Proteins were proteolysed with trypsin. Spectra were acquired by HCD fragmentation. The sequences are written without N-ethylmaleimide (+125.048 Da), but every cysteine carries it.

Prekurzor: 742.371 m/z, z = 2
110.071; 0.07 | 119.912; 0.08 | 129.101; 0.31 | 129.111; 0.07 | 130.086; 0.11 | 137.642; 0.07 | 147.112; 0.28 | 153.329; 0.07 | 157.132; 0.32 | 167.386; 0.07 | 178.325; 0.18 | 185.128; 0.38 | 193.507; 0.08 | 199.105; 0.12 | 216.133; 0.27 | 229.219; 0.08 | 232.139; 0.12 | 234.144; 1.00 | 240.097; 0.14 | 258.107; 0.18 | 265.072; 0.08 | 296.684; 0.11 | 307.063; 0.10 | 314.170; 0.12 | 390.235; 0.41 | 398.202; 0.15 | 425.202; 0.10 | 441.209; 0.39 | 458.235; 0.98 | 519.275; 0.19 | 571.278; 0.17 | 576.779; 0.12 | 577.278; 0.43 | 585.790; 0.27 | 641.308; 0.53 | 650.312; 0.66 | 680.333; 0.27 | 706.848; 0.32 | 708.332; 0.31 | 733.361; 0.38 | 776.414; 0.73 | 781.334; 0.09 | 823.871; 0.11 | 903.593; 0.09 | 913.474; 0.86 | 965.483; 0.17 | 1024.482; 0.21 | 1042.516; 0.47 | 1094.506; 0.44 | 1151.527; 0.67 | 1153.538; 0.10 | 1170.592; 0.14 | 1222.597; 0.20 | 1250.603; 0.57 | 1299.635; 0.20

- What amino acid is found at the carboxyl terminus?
  Lysine, i.e. K.

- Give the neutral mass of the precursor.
  1482.727 Da = 2 × (m/z − 1.00728).

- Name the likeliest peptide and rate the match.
  ALEQEHGSLEGVSK [firm, 99%]

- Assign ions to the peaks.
  147.112 is y1, 234.144 is y2, 390.235 is y4, 519.275 is y5, 776.414 is y8, 913.474 is y9, 1042.516 is y10, 1170.592 is y11, 585.790 is y11++, 1299.635 is y12, 650.312 is y12++, 706.848 is y13++, 185.128 is b2, 314.170 is b3, 571.278 is b5, 708.332 is b6, 965.483 is b9, 1094.506 is b10, 1151.527 is b11, 1250.603 is b12, 129.101 is y1-H2O, 130.086 is y1-NH3, 216.133 is y2-H2O, 1153.538 is y11-NH3, 576.779 is y11-H2O++, 577.278 is y11-NH3++, 641.308 is y12-H2O++, 425.202 is b4-NH3, 157.132 is a2, 680.333 is a6, 1222.597 is a12, 733.361 is precursor-H2O++, 240.097 is internal EQ-H2O, 258.107 is internal EQ, 110.071 is imm H

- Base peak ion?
  Ion: y2. m/z: 234.144. Corresponds to the last 2 residues (SK), charge 1+.

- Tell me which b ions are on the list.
  b2, b3, b5, b6, b9, b10, b11 and b12.

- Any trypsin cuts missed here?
  There are none.